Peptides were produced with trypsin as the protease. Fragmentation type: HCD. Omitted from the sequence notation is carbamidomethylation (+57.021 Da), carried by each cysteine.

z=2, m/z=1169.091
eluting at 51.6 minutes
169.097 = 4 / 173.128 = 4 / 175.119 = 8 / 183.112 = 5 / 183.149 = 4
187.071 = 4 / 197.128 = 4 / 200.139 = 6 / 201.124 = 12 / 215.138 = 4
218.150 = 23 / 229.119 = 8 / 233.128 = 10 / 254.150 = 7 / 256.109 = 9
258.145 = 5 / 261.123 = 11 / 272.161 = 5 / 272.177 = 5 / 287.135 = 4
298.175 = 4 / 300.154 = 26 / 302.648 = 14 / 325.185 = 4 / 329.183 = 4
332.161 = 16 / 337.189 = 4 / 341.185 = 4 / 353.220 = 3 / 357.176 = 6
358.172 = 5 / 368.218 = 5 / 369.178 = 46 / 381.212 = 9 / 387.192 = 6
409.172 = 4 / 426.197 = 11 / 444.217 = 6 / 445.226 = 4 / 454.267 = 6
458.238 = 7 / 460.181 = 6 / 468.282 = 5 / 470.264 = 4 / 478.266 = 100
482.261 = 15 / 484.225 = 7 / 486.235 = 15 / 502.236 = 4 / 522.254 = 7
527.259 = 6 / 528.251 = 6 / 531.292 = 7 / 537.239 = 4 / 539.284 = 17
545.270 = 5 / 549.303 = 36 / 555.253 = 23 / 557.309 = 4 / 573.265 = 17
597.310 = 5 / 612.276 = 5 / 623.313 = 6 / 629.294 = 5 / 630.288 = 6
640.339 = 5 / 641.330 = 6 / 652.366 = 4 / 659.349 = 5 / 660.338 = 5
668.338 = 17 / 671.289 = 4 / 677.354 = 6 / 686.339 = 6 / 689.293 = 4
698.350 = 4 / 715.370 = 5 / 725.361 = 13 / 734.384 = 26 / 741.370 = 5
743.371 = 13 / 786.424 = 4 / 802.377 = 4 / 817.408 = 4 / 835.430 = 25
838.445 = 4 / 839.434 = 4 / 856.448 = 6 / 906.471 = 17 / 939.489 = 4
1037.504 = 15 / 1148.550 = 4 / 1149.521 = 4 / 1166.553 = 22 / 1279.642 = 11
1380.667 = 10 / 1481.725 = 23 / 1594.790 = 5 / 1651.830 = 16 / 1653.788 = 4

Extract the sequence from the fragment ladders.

The neutral mass is 2336.167 Da for the 2+ precursor at m/z 1169.091.

y series, C-terminal end first, starting from the mass of water plus a proton (19.018):
y2 218.150: +199.132 = perhaps A + K (order unknown)
y3 381.212: +163.062 = Y
y4 478.266: +97.054 = P
y5 549.303: +71.037 = A
y6 677.354: +128.051 = Q
y7 734.384: +57.030 = G
y8 835.430: +101.046 = T
y9 906.471: +71.041 = A
y10 1037.504: +131.033 = M
y11 1166.553: +129.049 = E
y12 1279.642: +113.089 = L/I
y14 1481.725: +202.083 = perhaps A + M, or T + T (order unknown)
y15 1594.790: +113.065 = L/I
y16 1651.830: +57.040 = G
Step from the last y ion to MH+: 685.34 = a stretch that the mass alone does not identify

We read the b series from the N-terminus, starting from a proton (1.007):
b? 187.071: +186.064 = perhaps W, or A + D, or E + G (order unknown)
b? 300.154: +113.083 = L/I
b? 486.235: +186.081 = W
b? 573.265: +87.030 = S
b? 686.339: +113.074 = L/I
b? 743.371: +57.032 = G
b? 856.448: +113.077 = L/I

The steps fix <gap 186.064>LWSLGL<gap 202.083>LEMATGQAPY<gap 199.132>, where a mass stands for residues that they leave open. L = Leu or Ile.

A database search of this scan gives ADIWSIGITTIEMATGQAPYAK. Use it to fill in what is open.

- AD: calculated 186.064, observed 186.064
- TT: calculated 202.095, observed 202.083
- AK: calculated 199.132, observed 199.132
Its calculated mass is 2336.172 Da, and the precursor gives 2336.167.

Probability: 99%
Peak annotations:
218.15  y2
381.21  y3
478.27  y4
549.30  y5
677.35  y6
734.38  y7
835.43  y8
906.47  y9
1037.50  y10
1166.55  y11
1279.64  y12
1380.67  y13
1481.73  y14
741.37  y14^2+
1594.79  y15
1651.83  y16
187.07  b2
300.15  b3
486.24  b4
573.27  b5
686.34  b6
743.37  b7
856.45  b8
200.14  y2-18
201.12  y2-17
660.34  y6-17
817.41  y8-18
1148.55  y11-18
1149.52  y11-17
555.25  b5-18
668.34  b6-18
725.36  b7-18
838.45  b8-18
939.49  b9-18
272.16  a3
458.24  a4
545.27  a5
169.10  internal AP
197.13  internal IT-18
215.14  internal IT
229.12  internal DI
233.13  internal PY-28
258.15  internal SIG
261.12  internal PY
287.14  internal TGQ
332.16  internal APY
358.17  internal ATGQ
445.23  internal TTIE